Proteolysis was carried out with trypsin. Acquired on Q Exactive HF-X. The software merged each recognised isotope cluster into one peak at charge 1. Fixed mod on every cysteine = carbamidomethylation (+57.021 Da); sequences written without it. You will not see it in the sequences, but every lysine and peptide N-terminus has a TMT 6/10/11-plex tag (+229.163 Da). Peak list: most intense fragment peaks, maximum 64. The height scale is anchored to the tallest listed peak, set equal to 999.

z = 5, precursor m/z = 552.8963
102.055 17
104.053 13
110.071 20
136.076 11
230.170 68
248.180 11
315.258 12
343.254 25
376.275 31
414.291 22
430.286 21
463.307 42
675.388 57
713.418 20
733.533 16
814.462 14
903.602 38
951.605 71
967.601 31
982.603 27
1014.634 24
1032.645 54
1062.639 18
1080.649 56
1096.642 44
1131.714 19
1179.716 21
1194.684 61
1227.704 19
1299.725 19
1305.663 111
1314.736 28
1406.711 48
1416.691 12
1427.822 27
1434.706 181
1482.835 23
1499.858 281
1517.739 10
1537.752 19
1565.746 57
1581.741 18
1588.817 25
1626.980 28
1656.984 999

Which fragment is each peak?
y1 +K = 376.275; y2 +K = 733.533; y4 +SM = 951.605; y5 +E = 1080.649; y6 +V = 1179.716; b1 +L = 343.254; b2 +A = 414.291; b9 = 1305.663; b10 +E = 1434.706; b11 +M[Oxidation] = 1581.741; y5-H2O = 1062.639; b10-H2O = 1416.691; b11-CH4SO = 1517.739; a1 = 315.258; a10 = 1406.711; imm. E = 102.055; imm. M = 104.053; imm. Y = 136.076; intact tag = 230.170

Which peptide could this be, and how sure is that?
LAEQAERYDEM[Oxidation]VESMKK
Conf.: 98%